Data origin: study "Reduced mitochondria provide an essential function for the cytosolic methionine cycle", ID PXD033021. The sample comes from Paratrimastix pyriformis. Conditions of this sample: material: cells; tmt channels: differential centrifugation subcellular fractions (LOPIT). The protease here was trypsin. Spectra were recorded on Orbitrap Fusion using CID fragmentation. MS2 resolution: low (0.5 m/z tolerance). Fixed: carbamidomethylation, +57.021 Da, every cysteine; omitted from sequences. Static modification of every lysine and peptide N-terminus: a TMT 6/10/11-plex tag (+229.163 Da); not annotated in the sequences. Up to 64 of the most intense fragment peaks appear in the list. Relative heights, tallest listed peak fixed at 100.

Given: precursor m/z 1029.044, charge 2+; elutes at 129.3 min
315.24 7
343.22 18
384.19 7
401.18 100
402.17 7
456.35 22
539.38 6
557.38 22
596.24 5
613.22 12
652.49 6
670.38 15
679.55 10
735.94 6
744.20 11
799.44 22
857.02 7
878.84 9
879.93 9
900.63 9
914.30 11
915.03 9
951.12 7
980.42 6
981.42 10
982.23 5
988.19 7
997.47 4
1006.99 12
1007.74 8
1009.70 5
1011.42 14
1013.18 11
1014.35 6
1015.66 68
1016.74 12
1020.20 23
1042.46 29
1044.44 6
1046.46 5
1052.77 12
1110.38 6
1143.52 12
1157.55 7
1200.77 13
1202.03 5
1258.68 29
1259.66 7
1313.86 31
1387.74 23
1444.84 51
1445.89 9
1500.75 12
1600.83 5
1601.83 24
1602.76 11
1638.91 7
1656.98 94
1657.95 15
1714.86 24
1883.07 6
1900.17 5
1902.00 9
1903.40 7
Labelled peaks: 401.18 = y3, 613.22 = y5, 744.20 = y6, 914.30 = y8, 1042.46 = y9, 1157.55 = y10, 1258.68 = y11, 1387.74 = y12, 1500.75 = y13, 1601.83 = y14, 1714.86 = y15, 343.22 = b1, 456.35 = b2, 557.38 = b3, 670.38 = b4, 799.44 = b5, 900.63 = b6, 1015.66 = b7, 1143.52 = b8, 1200.77 = b9, 1313.86 = b10, 1444.84 = b11, 1656.98 = b13, 1883.07 = b15, 384.19 = y3-NH3, 596.24 = y5-NH3, 539.38 = b3-H2O, 652.49 = b4-H2O, 997.47 = b7-H2O, 1638.91 = b13-H2O, 315.24 = a1, 1020.20 = precursor-H2O++, 402.17 = y3 iso1, 1016.74 = b7 iso1, 1259.66 = y11 iso1, 1445.89 = b11 iso1, 1602.76 = y14 iso1, 1657.95 = b13 iso1
Ranking:
1. LITIETDQGLMPDPER | confident, 99%
PTMs: only the fixed ones
Formula: C86[13C]4H150N21[15N]O30S
Theoretical neutral mass: 2056.0713 Da
Intensity explained: 80%
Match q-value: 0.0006
Protein: Pre-mRNA-splicing factor RSE1 (PAPYR_6125, A0ABQ8UH97)
Protein's organism: Paratrimastix pyriformis
Measured neutral mass: 2056.073 Da